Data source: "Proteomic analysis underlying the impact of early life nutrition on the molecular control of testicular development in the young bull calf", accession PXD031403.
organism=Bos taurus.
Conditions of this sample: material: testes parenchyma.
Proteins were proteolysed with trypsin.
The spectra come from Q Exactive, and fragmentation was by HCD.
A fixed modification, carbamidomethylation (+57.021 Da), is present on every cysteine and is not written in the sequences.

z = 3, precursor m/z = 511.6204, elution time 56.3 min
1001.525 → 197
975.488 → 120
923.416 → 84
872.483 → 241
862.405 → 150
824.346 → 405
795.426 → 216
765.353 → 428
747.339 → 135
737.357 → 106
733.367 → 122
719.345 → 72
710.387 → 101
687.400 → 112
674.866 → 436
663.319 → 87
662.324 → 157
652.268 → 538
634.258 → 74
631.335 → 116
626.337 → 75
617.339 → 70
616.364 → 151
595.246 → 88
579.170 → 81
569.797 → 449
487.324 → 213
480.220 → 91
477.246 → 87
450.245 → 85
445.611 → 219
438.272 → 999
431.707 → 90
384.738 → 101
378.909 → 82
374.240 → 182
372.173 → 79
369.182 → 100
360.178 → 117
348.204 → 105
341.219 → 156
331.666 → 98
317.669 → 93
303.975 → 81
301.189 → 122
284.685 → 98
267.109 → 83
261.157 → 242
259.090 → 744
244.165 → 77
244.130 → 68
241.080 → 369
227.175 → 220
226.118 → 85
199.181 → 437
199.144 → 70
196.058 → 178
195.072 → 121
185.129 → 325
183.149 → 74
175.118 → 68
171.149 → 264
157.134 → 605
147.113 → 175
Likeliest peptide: LAPLHEGGAAELLNK - almost certain, 99%
Molecular formula: C68H113N19O21 | Theoretical neutral mass: 1531.8358 Da | Share of listed intensity explained: 34% | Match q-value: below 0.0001 | From protein: Leucine zipper transcription factor-like protein 1 (LZTFL1, Q3ZBL4) | Protein positions: 138-152 | Taxon: Bos taurus | Observed mass: 1531.839 Da
Fragment matches: a2 157.134, y11^2 569.797, y13^2 674.866, b2 185.129, y2 261.157, y9 872.483, y4 487.324, y10 1001.525, y3 374.240, y1 147.113, internal-LLN 341.219, y5 616.364, y6 687.400, internal-PLH 348.204, y14^2 710.387, internal-PLHE 477.246, b10-H2O^2 450.245, y4^2 244.165, y12^2 626.337, y12-H2O^2 617.339, y2-NH3 244.130